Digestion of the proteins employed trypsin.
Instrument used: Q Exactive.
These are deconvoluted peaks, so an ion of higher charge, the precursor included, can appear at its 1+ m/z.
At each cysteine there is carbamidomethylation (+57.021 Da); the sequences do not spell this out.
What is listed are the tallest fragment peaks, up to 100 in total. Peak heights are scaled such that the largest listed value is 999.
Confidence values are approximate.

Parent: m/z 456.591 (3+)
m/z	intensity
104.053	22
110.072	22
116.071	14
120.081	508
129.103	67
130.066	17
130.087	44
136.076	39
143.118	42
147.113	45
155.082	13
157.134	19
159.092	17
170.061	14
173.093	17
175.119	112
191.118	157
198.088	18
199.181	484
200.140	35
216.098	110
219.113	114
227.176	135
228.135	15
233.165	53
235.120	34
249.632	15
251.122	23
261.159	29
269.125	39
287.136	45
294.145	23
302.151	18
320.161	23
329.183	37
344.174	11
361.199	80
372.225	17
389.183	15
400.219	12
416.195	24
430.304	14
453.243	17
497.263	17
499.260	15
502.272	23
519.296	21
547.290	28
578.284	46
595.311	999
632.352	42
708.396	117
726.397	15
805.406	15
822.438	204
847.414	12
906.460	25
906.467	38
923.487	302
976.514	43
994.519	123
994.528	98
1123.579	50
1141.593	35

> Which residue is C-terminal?
Arginine, i.e. R.

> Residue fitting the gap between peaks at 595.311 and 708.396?
Peak-to-peak difference 113.085; matches leucine or isoleucine (L/I), residue mass 113.084.

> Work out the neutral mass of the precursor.
1366.751 Da, the result of (m/z minus 1.00728) times 3.

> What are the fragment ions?
175.12,y1
361.20,y2
249.63,y3 2+
595.31,y4
708.40,y5
822.44,y6
923.49,y7
994.52,y8
1141.59,y9
227.18,b2
344.17,y2-NH3
578.28,y4-NH3
805.41,y6-NH3
906.46,y7-NH3
453.24,y7-H2O 2+
976.51,y8-H2O
1123.58,y9-H2O
199.18,a2
155.08,internal-AT-H2O
173.09,internal-AT
191.12,internal-FA-CO
198.09,internal-TN-H2O
200.14,internal-NL-CO
216.10,internal-TN
219.11,internal-FA
228.14,internal-NL
233.17,internal-LF-CO
235.12,internal-PH
261.16,internal-LF
269.13,internal-ATN-H2O
287.14,internal-ATN
302.15,internal-FAT-H2O
320.16,internal-FAT
329.18,internal-TNL
400.22,internal-ATNL
110.07,imm H
120.08,imm F
159.09,imm W

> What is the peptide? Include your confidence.
1. LLFATNLPHWR	0.99

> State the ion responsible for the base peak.
It is y4 at m/z 595.311: the last 4 residues (PHWR), charge 1+.